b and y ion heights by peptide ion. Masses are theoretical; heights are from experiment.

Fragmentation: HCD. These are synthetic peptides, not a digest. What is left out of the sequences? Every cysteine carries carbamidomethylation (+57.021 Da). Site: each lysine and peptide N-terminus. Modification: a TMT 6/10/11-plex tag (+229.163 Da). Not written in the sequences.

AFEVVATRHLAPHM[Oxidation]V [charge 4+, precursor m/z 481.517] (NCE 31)
118.0863 : 1 (y1)
265.1216 : 11 (y2)
301.2073 : 9 (b1)
383.5380 : 3 (y10^3)
402.1806 : 6 (y3)
416.5608 : 7 (y11^3)
448.2757 : 35 (b2)
449.5836 : 1 (y12^3)
451.9329 : 1 (b10^3)
475.6119 : 3 (b11^3)
499.2333 : 24 (y4)
539.2847 : 6 (y9^2)
552.3242 : 5 (b8^2)
553.6491 : 2 (b13^3)
570.2704 : 4 (y5)
574.8033 : 54 (y10^2)
577.3184 : 100 (b3)
620.8536 : 15 (b9^2)
624.3375 : 42 (y11^2)
673.8717 : 6 (y12^2)
676.3867 : 51 (b4)
677.3956 : 19 (b10^2)
712.9142 : 7 (b11^2)
775.4551 : 2 (b5)
820.4134 : 1 (y7)

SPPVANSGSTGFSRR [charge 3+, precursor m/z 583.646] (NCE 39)
166.1137 : 2 (y2^2)
175.1190 : 78 (y1)
209.6297 : 3 (y3^2)
283.1639 : 3 (y4^2)
311.6746 : 11 (y5^2)
317.2022 : 97 (b1)
331.2201 : 2 (y2)
362.1985 : 12 (y6^2)
405.7145 : 8 (y7^2)
414.2550 : 33 (b2)
418.2521 : 4 (y3)
434.2252 : 13 (y8^2)
477.7412 : 20 (y9^2)
511.3078 : 1 (b3)
534.7627 : 16 (y10^2)
565.3205 : 3 (y4)
570.2812 : 21 (y11^2)
610.3762 : 93 (b4)
619.8154 : 5 (y12^2)
622.3420 : 11 (y5)
668.3419 : 29 (y13^2)
681.4133 : 56 (b5)
716.8682 : 100 (y14^2)
723.3896 : 7 (y6)
787.9099 : 22 (b14^2)
795.4562 : 12 (b6)
810.4217 : 6 (y7)
867.4431 : 7 (y8)
882.4882 : 3 (b7)
939.5097 : 3 (b8)
954.4752 : 6 (y9)
1026.5417 : 2 (b9)
1068.5181 : 4 (y10)
1139.5552 : 2 (y11)
1335.6764 : 1 (y13)

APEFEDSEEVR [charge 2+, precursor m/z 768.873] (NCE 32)
175.1190 : 34 (y1)
274.1874 : 61 (y2)
301.2073 : 100 (b1)
398.2601 : 2 (b2)
403.2299 : 14 (y3)
527.3027 : 18 (b3)
532.2725 : 2 (y4)
618.7726 : 8 (y10^2)
619.3046 : 72 (y5)
674.3711 : 10 (b4)
734.3315 : 14 (y6)
803.4137 : 13 (b5)
863.3741 : 6 (y7)
918.4406 : 41 (b6)
1005.4727 : 6 (b7)
1010.4425 : 19 (y8)
1134.5153 : 14 (b8)
1139.4851 : 5 (y9)
1236.5378 : 88 (y10)
1263.5579 : 27 (b9)
1362.6262 : 8 (b10)

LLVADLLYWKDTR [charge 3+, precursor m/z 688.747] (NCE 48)
175.1190 : 30 (y1)
276.1666 : 100 (y2)
343.2543 : 56 (b1)
391.1936 : 3 (y3)
456.3383 : 49 (b2)
555.4067 : 27 (b3)
626.4438 : 10 (b4)
662.3848 : 1 (y8^2)
741.4708 : 68 (b5)
748.4515 : 2 (y4)
854.5549 : 10 (b6)
934.5308 : 3 (y5)
967.6389 : 3 (b7)
1097.5941 : 4 (y6)
1210.6782 : 2 (y7)
1323.7622 : 2 (y8)
1509.8263 : 1 (y10)

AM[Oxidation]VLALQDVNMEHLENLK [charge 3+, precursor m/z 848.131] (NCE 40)
301.2073 : 43 (b1)
302.2050 : 4 (y3^2)
376.2757 : 88 (y1)
448.2427 : 11 (b2)
489.3598 : 38 (y2)
491.7978 : 15 (y6^2)
547.3112 : 23 (b3)
556.3191 : 1 (y7^2)
603.4027 : 58 (y3)
660.3952 : 25 (b4)
678.8608 : 2 (y9^2)
728.3950 : 2 (y10^2)
731.4323 : 52 (b5)
732.4453 : 100 (y4)
844.5164 : 21 (b6)
845.5294 : 75 (y5)
849.4313 : 1 (b13^2)
972.5750 : 4 (b7)
982.5883 : 26 (y6)
1087.6019 : 11 (b8)
1111.6309 : 8 (y7)
1186.6703 : 2 (b9)
1242.6714 : 2 (y8)
1300.7133 : 2 (b10)
1356.7144 : 3 (y9)
1431.7538 : 1 (b11)
1560.7963 : 1 (b12)
1570.8097 : 1 (y11)